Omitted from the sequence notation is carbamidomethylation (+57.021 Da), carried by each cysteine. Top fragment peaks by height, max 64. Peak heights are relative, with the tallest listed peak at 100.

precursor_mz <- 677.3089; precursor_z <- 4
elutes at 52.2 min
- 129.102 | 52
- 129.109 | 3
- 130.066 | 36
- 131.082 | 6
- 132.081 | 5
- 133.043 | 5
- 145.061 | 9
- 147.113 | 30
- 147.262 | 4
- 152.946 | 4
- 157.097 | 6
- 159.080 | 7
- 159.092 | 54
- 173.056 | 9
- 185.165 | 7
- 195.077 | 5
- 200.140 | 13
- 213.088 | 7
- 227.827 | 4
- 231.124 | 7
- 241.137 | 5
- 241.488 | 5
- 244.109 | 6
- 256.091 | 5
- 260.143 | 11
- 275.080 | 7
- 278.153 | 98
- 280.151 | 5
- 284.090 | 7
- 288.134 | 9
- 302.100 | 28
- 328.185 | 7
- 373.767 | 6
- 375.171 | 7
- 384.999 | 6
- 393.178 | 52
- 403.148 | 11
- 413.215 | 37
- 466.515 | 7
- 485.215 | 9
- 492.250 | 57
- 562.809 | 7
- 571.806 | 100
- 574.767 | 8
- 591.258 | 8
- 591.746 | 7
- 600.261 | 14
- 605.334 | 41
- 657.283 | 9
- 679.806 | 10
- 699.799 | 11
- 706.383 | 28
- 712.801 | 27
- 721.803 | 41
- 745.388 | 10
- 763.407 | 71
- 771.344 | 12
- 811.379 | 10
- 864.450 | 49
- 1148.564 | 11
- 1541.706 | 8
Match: AKHTQENCETWGVN[+0.9840]GETGTLVDMK
Probability correct: 0.99
Next best: none
Modifications: deamidation on N14
Chemical formula: C112H176N32O42S2
Calculated mass: 2705.2061 Da
Precursor mass error: +0.1 ppm
Protein's organism: Homo sapiens
Residues the ladder does not order: A1-K2, H3-C8, E9-T10, W11-V13, N14-E16
Interpreted peaks:
147.113	y1+
278.153	y2+
393.178	y3+
492.250	y4+
605.334	y5+
706.383	y6+
763.407	y7+
864.450	y8+
200.140	b2+
485.215	b8++
600.261	b10++
771.344	b13++
129.102	y1-H2O+
260.143	y2-H2O+
375.171	y3-H2O+
745.388	y7-H2O+
574.767	y11-NH3++
591.258	b10-H2O++
591.746	b10-NH3++
712.801	b12-H2O++
145.061	int(N[+0.9840]G-CO)
157.097	int(GV)
173.056	int(N[+0.9840]G)
244.109	int(WG)
275.080	int(NC)
284.090	int(N[+0.9840]GE-H2O)
288.134	int(TW)
302.100	int(N[+0.9840]GE)
328.185	int(LVD)
403.148	int(N[+0.9840]GET)
133.043	C(cam) immonium
159.092	W immonium

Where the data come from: organism=Homo sapiens. Recorded for this sample: method: LC-MS/MS Q Exactive. Proteolytic enzyme: trypsin. How were the ions fragmented? By HCD.